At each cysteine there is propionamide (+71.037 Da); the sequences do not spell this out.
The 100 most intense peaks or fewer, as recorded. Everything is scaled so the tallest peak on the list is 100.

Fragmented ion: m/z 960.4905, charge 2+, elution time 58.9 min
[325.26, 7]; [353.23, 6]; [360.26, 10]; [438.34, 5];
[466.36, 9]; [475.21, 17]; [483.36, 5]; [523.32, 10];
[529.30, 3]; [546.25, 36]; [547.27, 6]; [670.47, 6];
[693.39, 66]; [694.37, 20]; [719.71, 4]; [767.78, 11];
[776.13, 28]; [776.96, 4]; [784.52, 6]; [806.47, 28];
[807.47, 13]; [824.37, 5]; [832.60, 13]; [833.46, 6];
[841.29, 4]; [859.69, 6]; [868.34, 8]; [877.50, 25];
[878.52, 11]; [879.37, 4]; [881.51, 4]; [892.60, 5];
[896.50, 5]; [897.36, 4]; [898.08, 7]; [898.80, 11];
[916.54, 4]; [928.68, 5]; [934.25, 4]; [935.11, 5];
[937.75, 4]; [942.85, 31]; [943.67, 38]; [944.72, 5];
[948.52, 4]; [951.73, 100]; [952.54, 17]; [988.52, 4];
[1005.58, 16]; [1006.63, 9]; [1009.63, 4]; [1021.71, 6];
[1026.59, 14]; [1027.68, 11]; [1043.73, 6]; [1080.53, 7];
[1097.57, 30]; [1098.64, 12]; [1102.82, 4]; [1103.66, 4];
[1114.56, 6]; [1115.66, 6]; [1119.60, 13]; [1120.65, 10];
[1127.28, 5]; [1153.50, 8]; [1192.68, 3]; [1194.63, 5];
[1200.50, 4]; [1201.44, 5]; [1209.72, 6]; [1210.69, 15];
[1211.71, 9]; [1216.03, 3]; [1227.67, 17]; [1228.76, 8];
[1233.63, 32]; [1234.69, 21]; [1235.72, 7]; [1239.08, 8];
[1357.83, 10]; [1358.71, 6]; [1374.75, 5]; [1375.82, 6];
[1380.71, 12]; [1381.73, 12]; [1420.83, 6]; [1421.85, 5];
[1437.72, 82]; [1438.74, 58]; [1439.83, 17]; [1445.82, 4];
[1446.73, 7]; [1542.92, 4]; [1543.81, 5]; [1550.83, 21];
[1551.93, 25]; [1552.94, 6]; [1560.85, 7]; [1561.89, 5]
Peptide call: QGAIIGFNNQALFADNAR (99%)
Mods: none | Chemical formula: C84H130N26O26 | Bonds covered: 14 of 17 | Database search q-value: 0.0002 | Neutral mass: 1918.966 Da | Order not fixed by the main ion series: G2-A3, N16-R18
Assignments: 360.26 is y3 +NAR, 475.21 is y4 +D, 546.25 is y5 +A, 693.39 is y6 +F, 806.47 is y7 +L, 877.50 is y8 +A, 1005.58 is y9 +Q, 1119.60 is y10 +N, 1233.63 is y11 +N, 1380.71 is y12 +F, 1437.72 is y13 +G, 1550.83 is y14 +I, 776.13 is y14 2+, 832.60 is y15 2+ +I, 896.50 is y17 2+ +GA, 483.36 is b5, 1114.56 is b11, 1227.67 is b12 +L, 1374.75 is b13 +F, 1445.82 is b14 +A, 1560.85 is b15 +D, 529.30 is y5-NH3, 988.52 is y9-NH3, 353.23 is b4-NH3, 466.36 is b5-NH3, 523.32 is b6-NH3, 670.47 is b7-NH3, 784.52 is b8-NH3, 1026.59 is b10-NH3, 1097.57 is b11-NH3, 1209.72 is b12-H2O, 1210.69 is b12-NH3, 1543.81 is b15-NH3, 951.73 is prec-H2O 2+, 547.27 is y5 iso1, 694.37 is y6 iso1, 807.47 is y7 iso1, 878.52 is y8 iso1, 1006.63 is y9 iso1, 1027.68 is b10-NH3 iso1, 1098.64 is b11-NH3 iso1, 1120.65 is y10 iso1, 1211.71 is b12-NH3 iso1, 1228.76 is b12 iso1, 1234.69 is y11 iso1, 1375.82 is b13 iso1, 1381.73 is y12 iso1, 1438.74 is y13 iso1, 1551.93 is y14 iso1, 1561.89 is b15 iso1

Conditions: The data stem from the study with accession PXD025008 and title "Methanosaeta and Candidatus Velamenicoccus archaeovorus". Recorded for this sample: run type: fraction series; organism: Methanosaeta and Candidatus Velamenicoccus archaeovorus (enrichment culture); material: cells; medium: methanogenic medium with limonene as carbon source; extract: 10 000 S pellet (10kS cells); fraction: gel slice 02. Digestion enzyme: trypsin. Mass spectrometer: LTQ Orbitrap Velos. Fragmentation method: CID. Fragments were measured at unit resolution, so match them within 0.5 m/z.